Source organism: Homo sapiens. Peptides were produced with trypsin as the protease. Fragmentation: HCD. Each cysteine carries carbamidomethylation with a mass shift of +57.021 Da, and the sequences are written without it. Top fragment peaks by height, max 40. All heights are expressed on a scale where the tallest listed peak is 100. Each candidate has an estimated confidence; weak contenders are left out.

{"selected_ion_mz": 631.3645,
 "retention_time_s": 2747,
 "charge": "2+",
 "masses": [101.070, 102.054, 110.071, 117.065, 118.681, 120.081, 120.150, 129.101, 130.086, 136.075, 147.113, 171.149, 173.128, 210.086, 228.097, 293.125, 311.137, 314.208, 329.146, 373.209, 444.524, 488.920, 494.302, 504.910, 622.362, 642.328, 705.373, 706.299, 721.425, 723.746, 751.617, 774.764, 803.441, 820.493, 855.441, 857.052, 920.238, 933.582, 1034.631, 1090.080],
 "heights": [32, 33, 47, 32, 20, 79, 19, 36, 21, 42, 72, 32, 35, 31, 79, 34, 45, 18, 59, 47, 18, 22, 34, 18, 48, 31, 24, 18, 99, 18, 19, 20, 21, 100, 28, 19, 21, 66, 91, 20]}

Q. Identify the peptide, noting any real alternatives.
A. [+42.0106]-GQTLVVQFTVK
ID confidence: confident, 99%

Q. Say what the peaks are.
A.
| m/z | ion |
|---|---|
| 101.070 | imm. Q |
| 120.081 | imm. F |
| 129.101 | y1-H2O |
| 130.086 | y1-NH3 |
| 147.113 | y1 |
| 210.086 | b2-H2O |
| 228.097 | b2 |
| 311.137 | b3-H2O |
| 314.208 | internal TLV |
| 329.146 | b3 |
| 494.302 | y4 |
| 622.362 | y5 |
| 721.425 | y6 |
| 820.493 | y7 |
| 933.582 | y8 |
| 1034.631 | y9 |

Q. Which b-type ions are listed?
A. b2 and b3.

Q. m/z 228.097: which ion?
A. The peak at m/z 228.097 comes from b2, that is, the first 2 residues (GQ), charge 1+.

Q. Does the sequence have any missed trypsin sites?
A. Zero missed sites.

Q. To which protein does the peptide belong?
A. Calreticulin (CALR, P27797), residues 88 to 98.